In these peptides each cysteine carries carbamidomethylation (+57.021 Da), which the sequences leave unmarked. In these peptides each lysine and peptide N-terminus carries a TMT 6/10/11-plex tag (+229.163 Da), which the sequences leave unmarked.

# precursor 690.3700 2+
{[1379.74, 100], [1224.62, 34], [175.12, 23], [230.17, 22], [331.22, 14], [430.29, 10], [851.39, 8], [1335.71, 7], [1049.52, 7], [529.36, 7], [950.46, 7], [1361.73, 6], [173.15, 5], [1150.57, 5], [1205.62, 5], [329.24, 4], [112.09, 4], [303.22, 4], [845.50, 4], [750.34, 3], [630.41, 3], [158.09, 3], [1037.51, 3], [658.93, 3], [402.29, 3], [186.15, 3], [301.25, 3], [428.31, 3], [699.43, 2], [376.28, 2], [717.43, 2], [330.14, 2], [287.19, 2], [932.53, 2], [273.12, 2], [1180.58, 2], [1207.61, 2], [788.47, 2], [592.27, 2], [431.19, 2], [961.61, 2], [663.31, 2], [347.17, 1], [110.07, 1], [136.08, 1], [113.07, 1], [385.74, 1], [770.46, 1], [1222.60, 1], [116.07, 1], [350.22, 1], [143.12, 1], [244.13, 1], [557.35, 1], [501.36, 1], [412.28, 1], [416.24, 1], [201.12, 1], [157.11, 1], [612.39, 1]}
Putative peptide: TVVTSAGSTGDR
Est. probability: 99%
Calculated monoisotopic mass: 1378.7255 Da | Mass error: -0.0 ppm | Intensity explained: 71% | Backbone bonds with an ion: 10 of 11 | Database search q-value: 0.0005 | Source protein: ABC-type transporter, periplasmic component: PAAT family (H16_B1634, Q0K0Q5) | Organism: Cupriavidus necator | Precursor neutral mass: 1378.725 Da | Residues whose order the peaks leave open: G10-D11
Annotation: 112.09 R-NH3 immonium | 157.11 y1-H2O | 158.09 y1-NH3 | 175.12 y1 | 230.17 cleaved tag | 273.12 y2-NH3 | 303.22 a1 | 330.14 y3-NH3 | 331.22 b1 | 347.17 y3 | 402.29 a2 | 412.28 b2-H2O | 430.29 b2 | 431.19 y4-NH3 | 501.36 a3 | 529.36 b3 | 592.27 y6 | 612.39 b4-H2O | 630.41 b4 | 663.31 y7 | 699.43 b5-H2O | 717.43 b5 | 750.34 y8 | 770.46 b6-H2O | 788.47 b6 | 845.50 b7 | 851.39 y9 | 932.53 b8 | 950.46 y10 | 1049.52 y11 | 1205.62 b11 | 1379.74 precursor

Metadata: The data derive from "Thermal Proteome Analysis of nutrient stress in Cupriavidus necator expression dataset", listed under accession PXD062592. Origin (species): Cupriavidus necator H16. The sample: strain: H16; material: cells. The protease used was trypsin. MS/MS acquired on Q Exactive. The software merged each recognised isotope cluster into one peak at charge 1.